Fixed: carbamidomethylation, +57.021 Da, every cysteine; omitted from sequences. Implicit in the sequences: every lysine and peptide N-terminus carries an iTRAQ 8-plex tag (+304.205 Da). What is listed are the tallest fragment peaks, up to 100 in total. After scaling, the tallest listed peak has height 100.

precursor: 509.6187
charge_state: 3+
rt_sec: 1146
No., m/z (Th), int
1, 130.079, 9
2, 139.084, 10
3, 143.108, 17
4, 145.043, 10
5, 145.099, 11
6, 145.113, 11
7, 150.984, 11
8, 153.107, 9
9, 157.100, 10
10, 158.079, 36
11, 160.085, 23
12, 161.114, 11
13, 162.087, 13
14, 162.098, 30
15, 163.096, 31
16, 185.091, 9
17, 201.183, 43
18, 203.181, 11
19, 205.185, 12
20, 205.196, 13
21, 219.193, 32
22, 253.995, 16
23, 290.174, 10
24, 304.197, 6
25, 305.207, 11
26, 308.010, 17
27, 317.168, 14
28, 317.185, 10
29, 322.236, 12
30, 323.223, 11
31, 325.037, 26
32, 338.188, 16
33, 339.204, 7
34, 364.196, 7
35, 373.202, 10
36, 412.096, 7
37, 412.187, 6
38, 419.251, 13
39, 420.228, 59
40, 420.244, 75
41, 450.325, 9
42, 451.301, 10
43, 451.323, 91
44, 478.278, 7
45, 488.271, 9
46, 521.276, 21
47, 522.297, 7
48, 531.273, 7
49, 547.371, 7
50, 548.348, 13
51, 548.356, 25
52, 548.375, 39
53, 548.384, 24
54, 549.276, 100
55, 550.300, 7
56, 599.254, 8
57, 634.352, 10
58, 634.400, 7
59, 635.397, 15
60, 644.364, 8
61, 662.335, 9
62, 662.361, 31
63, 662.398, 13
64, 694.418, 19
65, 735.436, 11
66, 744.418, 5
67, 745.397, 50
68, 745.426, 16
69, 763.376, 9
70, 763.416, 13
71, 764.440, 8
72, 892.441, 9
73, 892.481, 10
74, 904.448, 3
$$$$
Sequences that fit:
#1 DELTESPK, 99%
Precursor error: -7.0 ppm
Matched intensity: 35%
Bonds covered: 7 of 7
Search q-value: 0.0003
Protein: Hyaluronan/mRNA-binding protein domain-containing protein (SERBP1, A0ABI7ZC15)
Stretches of unproven order: none
Fragment matches:
420.244 b1
451.323 y1
521.276 a2
531.273 b2-H2O
548.375 y2
549.276 b2
635.397 y3
644.364 b3-H2O
662.361 b3
745.397 b4-H2O
763.416 b4
764.440 y4
892.441 b5

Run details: Sample from Felis catus. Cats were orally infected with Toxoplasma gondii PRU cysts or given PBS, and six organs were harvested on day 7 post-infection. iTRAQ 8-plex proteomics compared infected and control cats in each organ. Sample conditions: time: 7 days post-infection. Digestion was done with trypsin. Instrument | TripleTOF 5600.